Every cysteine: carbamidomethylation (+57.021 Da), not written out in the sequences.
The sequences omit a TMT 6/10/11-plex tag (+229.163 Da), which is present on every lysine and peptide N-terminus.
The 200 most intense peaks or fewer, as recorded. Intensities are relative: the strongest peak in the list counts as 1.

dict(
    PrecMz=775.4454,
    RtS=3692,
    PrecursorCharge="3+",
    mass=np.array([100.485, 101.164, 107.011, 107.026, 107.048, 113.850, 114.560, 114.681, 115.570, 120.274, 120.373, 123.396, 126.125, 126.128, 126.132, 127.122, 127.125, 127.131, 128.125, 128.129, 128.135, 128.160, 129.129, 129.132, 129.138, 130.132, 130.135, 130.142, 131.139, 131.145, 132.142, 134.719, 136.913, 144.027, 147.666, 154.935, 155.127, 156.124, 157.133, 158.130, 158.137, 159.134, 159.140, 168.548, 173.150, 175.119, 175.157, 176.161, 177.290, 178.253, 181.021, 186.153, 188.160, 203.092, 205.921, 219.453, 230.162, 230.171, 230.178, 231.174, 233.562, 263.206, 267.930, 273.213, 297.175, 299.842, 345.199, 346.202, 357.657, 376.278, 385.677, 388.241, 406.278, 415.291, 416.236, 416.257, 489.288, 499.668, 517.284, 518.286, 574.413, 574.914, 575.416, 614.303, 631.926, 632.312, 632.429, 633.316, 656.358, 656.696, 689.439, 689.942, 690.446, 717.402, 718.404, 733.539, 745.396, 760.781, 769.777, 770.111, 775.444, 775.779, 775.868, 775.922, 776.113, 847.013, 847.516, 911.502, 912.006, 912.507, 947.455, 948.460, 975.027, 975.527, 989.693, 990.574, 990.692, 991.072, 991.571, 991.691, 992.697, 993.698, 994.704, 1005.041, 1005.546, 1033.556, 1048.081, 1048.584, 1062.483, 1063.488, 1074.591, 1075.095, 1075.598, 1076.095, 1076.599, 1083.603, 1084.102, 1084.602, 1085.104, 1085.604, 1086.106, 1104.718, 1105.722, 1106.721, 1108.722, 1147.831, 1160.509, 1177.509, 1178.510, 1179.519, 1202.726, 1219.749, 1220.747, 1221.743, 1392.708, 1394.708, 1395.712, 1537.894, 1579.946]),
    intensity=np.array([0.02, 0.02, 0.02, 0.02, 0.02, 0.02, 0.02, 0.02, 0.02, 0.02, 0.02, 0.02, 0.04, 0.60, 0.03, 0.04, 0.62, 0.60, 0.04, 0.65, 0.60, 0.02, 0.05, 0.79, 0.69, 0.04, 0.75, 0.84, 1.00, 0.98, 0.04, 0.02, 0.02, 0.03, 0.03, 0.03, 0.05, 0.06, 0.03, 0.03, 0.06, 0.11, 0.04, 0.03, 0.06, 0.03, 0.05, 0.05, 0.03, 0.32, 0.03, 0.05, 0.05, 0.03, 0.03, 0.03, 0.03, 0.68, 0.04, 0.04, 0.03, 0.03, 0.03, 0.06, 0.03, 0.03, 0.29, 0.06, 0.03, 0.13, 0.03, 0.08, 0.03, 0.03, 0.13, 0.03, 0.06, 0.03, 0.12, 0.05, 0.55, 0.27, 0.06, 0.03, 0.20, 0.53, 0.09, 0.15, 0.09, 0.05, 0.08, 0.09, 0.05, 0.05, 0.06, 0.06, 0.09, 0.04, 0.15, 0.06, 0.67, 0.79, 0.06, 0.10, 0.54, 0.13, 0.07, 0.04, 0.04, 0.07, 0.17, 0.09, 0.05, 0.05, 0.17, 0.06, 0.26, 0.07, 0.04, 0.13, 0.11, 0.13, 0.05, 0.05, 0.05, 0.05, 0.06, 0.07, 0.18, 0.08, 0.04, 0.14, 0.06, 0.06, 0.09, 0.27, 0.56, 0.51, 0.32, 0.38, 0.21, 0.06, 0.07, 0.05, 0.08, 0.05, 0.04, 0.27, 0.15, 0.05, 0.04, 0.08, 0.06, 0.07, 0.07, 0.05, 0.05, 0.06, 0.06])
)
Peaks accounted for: 376.278: y1 +K, 733.539: y2 +K, 574.413: y4^2 +GK, 631.926: y5^2 +D, 689.439: y6^2 +D, 1579.946: y8 +SD, 847.013: y9^2 +L, 990.574: y12^2 +ATD, 345.199: b1 +D, 416.236: b2 +A, 517.284: b3 +T, 632.312: b4 +D, 745.396: b5 +L, 947.455: b7 +SD, 1062.483: b8 +D, 1177.509: b9 +D, 975.027: b12^2 +GKK, 614.303: b4-18, 388.241: a2, 489.288: a3, 717.402: a5, 769.777: precursor-17^3, 775.444: precursor^3, 230.171: whole tag, 126.125: tag reporter, 126.128: tag reporter, 126.132: tag reporter, 127.122: tag reporter, 127.125: tag reporter, 127.131: tag reporter, 128.125: tag reporter, 128.129: tag reporter, 128.135: tag reporter, 129.129: tag reporter, 129.132: tag reporter, 129.138: tag reporter, 130.132: tag reporter, 130.135: tag reporter, 130.142: tag reporter, 131.139: tag reporter, 131.145: tag reporter, 132.142: tag reporter 13C, 231.174: whole tag 13C, 346.202: b1 13C, 518.286: b3 13C, 574.914: y4^2 13C, 575.416: y4^2 13C2, 632.429: y5^2 13C, 633.316: b4 13C, 689.942: y6^2 13C, 690.446: y6^2 13C2, 770.111: precursor-17^3 13C, 775.779: precursor^3 13C, 776.113: precursor^3 13C2, 847.516: y9^2 13C, 948.460: b7 13C, 975.527: b12^2 13C, 991.072: y12^2 13C, 991.571: y12^2 13C2, 1063.488: b8 13C, 1178.510: b9 13C, 1179.519: b9 13C2
Peptide call: DATDLSDDDGKKK (prob. 99%)
Mods: only the fixed ones
Chemical formula: C88[13C]16H174N20[15N]4O34
Precursor mass error: +4.4 ppm
Explained intensity: 69%
Source protein: Sec-independent protein translocase protein TatA (tatA, B8G0N0)
Protein's organism: Desulfitobacterium hafniense
Order not shown by the fragments: S6-D7, G10-K11

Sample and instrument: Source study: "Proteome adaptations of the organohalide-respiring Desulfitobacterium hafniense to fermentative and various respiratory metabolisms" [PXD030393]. Species sampled: Desulfitobacterium hafniense DCB-2. Sample conditions: strain: DCB-2; material: cells; extract: OFF-Gel peptide fraction; fraction: 01. Cleavage enzyme: trypsin. Spectra were acquired by HCD fragmentation; the instrument was Orbitrap Fusion Lumos.